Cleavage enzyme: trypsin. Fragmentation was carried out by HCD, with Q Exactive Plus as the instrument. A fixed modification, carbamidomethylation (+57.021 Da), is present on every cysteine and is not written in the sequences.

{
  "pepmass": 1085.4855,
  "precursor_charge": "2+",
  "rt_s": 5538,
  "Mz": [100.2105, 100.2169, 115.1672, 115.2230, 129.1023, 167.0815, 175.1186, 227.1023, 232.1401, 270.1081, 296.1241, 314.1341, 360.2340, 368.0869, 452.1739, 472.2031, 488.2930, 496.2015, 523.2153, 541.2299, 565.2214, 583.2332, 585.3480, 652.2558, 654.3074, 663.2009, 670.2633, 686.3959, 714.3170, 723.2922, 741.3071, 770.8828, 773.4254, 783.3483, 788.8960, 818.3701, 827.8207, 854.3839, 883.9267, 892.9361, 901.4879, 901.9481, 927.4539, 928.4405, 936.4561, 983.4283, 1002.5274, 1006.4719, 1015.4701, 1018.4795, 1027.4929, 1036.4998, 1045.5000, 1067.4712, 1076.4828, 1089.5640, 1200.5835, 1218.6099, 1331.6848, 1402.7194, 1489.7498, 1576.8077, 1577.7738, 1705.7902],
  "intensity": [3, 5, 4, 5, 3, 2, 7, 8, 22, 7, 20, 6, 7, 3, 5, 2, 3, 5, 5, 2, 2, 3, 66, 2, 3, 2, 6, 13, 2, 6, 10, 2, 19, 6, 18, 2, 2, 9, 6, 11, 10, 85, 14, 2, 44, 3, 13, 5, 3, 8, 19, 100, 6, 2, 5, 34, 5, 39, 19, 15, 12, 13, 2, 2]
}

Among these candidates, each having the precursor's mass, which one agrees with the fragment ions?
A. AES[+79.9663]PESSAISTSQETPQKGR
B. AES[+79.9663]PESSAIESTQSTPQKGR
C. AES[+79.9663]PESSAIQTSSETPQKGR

AES[+79.9663]PESSAIESTQSTPQKGR (B). b and y ions matched to peaks: 14 for A, 18 for B and 14 for C.

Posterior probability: 0.99
Matched peaks: 175.1186 -> y1; 227.1023 -> internal PE; 232.1401 -> y2; 270.1081 -> b3-H3PO4; 296.1241 -> internal PES-H2O; 314.1341 -> internal PES; 360.2340 -> y3; 368.0869 -> b3; 472.2031 -> internal PESSA; 488.2930 -> y4; 496.2015 -> b5-H3PO4; 583.2332 -> b6-H3PO4; 585.3480 -> y5; 663.2009 -> b6-H2O; 670.2633 -> b7-H3PO4; 686.3959 -> y6; 741.3071 -> b8-H3PO4; 773.4254 -> y7; 788.8960 -> y15^2+; 854.3839 -> b9-H3PO4; 892.9361 -> y17-H2O^2+; 901.4879 -> y8; 901.9481 -> y17^2+; 936.4561 -> y18-H3PO4^2+; 983.4283 -> b10-H3PO4; 1002.5274 -> y9; 1036.4998 -> p-H3PO4^2+; 1076.4828 -> p-H2O^2+; 1089.5640 -> y10; 1200.5835 -> y11-H2O; 1218.6099 -> y11; 1331.6848 -> y12; 1402.7194 -> y13; 1489.7498 -> y14; 1576.8077 -> y15